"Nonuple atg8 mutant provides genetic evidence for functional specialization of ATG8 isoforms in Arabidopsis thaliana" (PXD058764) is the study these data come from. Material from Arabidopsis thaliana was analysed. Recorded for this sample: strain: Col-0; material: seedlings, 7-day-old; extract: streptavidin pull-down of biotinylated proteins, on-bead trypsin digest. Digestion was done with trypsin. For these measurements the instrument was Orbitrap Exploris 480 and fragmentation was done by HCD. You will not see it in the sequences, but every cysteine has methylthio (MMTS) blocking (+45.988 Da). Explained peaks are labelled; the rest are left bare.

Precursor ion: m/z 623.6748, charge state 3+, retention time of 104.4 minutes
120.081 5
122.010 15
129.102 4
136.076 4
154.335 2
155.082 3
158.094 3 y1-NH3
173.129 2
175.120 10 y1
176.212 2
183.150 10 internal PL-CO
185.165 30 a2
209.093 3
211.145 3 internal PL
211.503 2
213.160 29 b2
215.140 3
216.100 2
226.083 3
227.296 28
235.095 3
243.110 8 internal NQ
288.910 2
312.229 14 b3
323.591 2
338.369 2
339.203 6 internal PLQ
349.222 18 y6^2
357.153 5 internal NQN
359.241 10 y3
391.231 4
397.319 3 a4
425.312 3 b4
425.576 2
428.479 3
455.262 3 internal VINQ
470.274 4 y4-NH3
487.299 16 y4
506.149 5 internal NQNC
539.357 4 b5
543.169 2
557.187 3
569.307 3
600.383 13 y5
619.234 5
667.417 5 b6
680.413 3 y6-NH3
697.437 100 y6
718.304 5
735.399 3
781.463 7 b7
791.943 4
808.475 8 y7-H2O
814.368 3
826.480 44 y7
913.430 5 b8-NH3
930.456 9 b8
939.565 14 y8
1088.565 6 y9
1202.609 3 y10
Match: LVVINQNCIEPLQALR (99%)
PTMs: only the fixed ones | Calculated monoisotopic mass: 1868.0012 Da | Precursor error: +0.7 ppm | Bond coverage: 13 of 15 | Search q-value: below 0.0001 | Measured neutral mass: 1868.003 Da